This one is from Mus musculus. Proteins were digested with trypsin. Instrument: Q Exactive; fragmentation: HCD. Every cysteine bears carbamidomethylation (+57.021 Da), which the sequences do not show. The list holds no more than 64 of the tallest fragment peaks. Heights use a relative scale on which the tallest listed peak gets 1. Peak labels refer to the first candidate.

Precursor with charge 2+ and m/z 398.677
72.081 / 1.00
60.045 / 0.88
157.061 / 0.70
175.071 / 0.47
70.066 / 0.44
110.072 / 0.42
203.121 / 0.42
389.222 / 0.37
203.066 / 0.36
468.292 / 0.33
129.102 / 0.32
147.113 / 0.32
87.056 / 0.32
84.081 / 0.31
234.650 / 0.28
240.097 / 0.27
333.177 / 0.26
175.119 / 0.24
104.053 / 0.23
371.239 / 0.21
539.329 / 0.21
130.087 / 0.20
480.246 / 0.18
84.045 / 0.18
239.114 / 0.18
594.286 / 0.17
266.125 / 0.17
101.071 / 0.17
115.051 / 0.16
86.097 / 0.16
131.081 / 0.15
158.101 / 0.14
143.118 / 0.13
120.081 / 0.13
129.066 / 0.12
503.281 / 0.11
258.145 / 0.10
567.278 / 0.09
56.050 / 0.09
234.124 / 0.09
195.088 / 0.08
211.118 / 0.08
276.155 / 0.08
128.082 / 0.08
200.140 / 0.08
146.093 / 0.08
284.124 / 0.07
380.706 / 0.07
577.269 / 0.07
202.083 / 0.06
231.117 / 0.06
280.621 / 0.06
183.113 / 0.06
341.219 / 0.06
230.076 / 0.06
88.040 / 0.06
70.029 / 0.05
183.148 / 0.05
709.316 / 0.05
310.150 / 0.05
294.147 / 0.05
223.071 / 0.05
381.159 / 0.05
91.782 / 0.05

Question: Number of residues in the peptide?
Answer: It has 7 residues.

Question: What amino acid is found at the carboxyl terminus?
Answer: Lysine, symbol K.

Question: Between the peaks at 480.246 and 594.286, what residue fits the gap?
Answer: A residue mass of 114.043, that of asparagine (N), matches the observed gap of 114.040.

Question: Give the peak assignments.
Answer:
60.045,a_1
84.045,immonium E-H2O
84.081,immonium K-NH3
87.056,immonium N
88.040,immonium D
120.081,immonium F
129.102,y_1-H2O
130.087,y_1-NH3
147.113,y_1
175.071,a_2
203.066,b_2
258.145,y_2-H2O
276.155,y_2
333.177,y_3
480.246,y_4
577.269,y_5-NH3
594.286,y_5
709.316,y_6

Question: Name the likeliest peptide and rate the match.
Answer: SDNFGEK
Match confidence: 0.99